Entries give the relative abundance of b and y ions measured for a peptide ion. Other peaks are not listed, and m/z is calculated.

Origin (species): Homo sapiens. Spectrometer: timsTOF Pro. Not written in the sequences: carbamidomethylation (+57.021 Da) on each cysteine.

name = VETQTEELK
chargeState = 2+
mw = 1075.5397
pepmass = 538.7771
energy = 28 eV
229.1183=676 <b2>
330.1660=500 <b3>
458.2245=617 <b4>
518.2820=691 <y4>
559.2722=852 <b5>
619.3297=455 <y5>
747.3883=999 <y6>
848.4360=367 <y7>
977.4786=162 <y8>
//

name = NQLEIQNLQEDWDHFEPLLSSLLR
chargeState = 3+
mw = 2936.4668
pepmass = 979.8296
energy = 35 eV
243.1088=999 <b2>
356.1928=923 <b3>
485.2354=737 <b4>
575.3511=820 <y5>
598.3195=661 <b5>
656.3746=710 <y11²⁺>
713.8881=441 <y12²⁺>
726.3781=544 <b6>
806.9277=703 <y13²⁺>
864.4412=586 <y14²⁺>
1106.5553=331 <y18²⁺>
1311.7419=351 <y11>
//

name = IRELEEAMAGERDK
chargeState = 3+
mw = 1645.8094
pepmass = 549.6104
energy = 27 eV
338.1747=370 <y6²⁺>
385.7058=467 <b6²⁺>
399.2350=327 <b3>
403.6949=498 <y7²⁺>
418.2408=70 <y3>
439.2134=226 <y8²⁺>
503.7347=367 <y9²⁺>
512.3191=40 <b4>
522.2631=324 <b9²⁺>
547.2834=422 <y4>
550.7739=571 <b10²⁺>
604.3049=373 <y5>
641.3617=306 <b5>
675.3420=999 <y6>
750.8592=300 <b13²⁺>
770.4043=446 <b6>
806.3825=495 <y7>
841.4414=428 <b7>
877.4196=345 <y8>
972.4819=290 <b8>
1006.4622=76 <y9>
//

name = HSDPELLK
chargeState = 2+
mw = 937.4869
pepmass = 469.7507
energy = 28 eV
260.1969=383 <y2>
340.1252=856 <b3>
373.2809=401 <y3>
437.1779=413 <b4>
502.3235=150 <y4>
566.2205=395 <b5>
599.3763=999 <y5>
679.3046=371 <b6>
801.4352=425 <y7>
//

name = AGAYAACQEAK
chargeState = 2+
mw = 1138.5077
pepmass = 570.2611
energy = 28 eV
363.1663=999 <b4>
635.2817=267 <y5>
706.3188=459 <y6>
777.3560=452 <y7>
940.4193=595 <y8>
1011.4564=356 <y9>
1068.4779=705 <y10>
//

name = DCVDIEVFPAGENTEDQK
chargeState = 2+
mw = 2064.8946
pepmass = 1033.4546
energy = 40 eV
276.0649=616 <b2>
390.1983=388 <y3>
490.1602=915 <b4>
519.2409=593 <y4>
603.2443=537 <b5>
620.2886=616 <y5>
732.2869=999 <b6>
734.3315=294 <y6>
831.3553=434 <b7>
920.3956=541 <y8>
978.4237=373 <b8>
1088.4855=775 <y10>
1235.5538=401 <y11>
1334.6223=126 <y12>
1463.6649=93 <y13>
//